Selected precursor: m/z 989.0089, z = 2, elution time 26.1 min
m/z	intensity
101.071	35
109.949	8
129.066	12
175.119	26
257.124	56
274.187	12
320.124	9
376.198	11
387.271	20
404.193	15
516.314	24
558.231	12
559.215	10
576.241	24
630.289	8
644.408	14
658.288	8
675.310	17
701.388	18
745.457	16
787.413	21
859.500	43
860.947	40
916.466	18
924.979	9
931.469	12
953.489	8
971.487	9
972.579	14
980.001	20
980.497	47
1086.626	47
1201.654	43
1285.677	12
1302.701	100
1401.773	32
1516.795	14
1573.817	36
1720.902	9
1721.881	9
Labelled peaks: y1 +R = 175.119, y2 +V = 274.187, y3 +I = 387.271, y4 +E = 516.314, y5 +K = 644.408, y6 +T = 745.457, y7 +N = 859.500, y8 +I = 972.579, y9 +N = 1086.626, y10 +D = 1201.654, y11 +T = 1302.701, y12 +V = 1401.773, y12++ = 701.388, y13 +D = 1516.795, y14 +G = 1573.817, y14++ = 787.413, y15++ +F = 860.947, y16++ +Q = 924.979, y17++ +G = 953.489, b2 +AG = 129.066, b3 +Q = 257.124, b4 +F = 404.193, b6 +GD = 576.241, b7 +V = 675.310, y11-NH3 = 1285.677, y16-NH3++ = 916.466, b6-H2O = 558.231, b6-NH3 = 559.215, b7-NH3 = 658.288, a2 = 101.071, a4 = 376.198, precursor-H2O++ = 980.001, precursor-NH3++ = 980.497, int(FGD) = 320.124
Likeliest peptide: AGQFGDVTDNINTKEIVR - near certain, 99%
Modified residues: none
Formula: C84H137N25O30
Mass error: +3.5 ppm
Bond coverage: 17 of 17
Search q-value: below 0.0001
From protein: 2-isopropylmalate synthase (leuA, B2ULC1)
Organism: Akkermansia muciniphila
Observed mass: 1976.003 Da
Order taken from the database: none

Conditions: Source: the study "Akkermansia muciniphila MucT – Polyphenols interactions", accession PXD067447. The sample was taken from Akkermansia muciniphila ATCC BAA-835. Protease used: trypsin. The fragmentation method was HCD, and the measurements were made on Orbitrap Exploris 480.